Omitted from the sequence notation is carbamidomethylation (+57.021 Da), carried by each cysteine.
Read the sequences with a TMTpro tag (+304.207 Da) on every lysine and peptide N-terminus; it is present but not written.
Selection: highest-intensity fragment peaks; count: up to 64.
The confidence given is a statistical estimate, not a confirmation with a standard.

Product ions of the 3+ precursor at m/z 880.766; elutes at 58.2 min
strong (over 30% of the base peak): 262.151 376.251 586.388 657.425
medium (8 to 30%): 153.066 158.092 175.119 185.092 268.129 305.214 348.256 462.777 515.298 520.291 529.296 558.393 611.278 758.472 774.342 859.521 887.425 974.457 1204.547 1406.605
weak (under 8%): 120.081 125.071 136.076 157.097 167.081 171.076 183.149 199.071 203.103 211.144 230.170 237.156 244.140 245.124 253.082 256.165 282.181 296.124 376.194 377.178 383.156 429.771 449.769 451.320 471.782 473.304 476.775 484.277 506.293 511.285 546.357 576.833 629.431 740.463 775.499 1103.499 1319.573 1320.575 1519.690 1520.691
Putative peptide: APLATM(ox)ESLSDTESLYSFDSR (confidence 0.90)
Elemental formula: C107[13C]7H179N25[15N]2O42S | Calculated monoisotopic mass: 2639.2597 Da | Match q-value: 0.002 | From protein: Diacylglycerol lipase-alpha (Dagla, Q5YLM1) | Position in protein: 777-797 | Protein's organism: Rattus norvegicus | Order not fixed by the main ion series: M6-S8, S17-F18
Peaks accounted for: 120.081 F immonium, 136.076 Y immonium, 158.092 y1-NH3+, 175.119 y1+, 183.149 int PL-CO, 211.144 int PL, 244.140 y2-H2O+, 245.124 y2-NH3+, 262.151 y2+, 282.181 int PLA, 305.214 tag ion, 348.256 a1+, 376.251 b1+, 377.178 y3+, 473.304 b2+, 558.393 a3+, 586.388 b3+, 611.278 y5+, 629.431 a4+, 657.425 b4+, 740.463 b5-H2O+, 758.472 b5+, 774.342 y6+, 887.425 y7+, 974.457 y8+, 1103.499 y9+, 1204.547 y10+, 1319.573 y11+, 1320.575 y11+ isotope, 1406.605 y12+, 1519.690 y13+, 1520.691 y13+ isotope

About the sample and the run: The analysed material came from Rattus norvegicus. The sample: material: whole brain. Cleaved with trypsin. How were the spectra acquired? On Orbitrap Fusion, using HCD.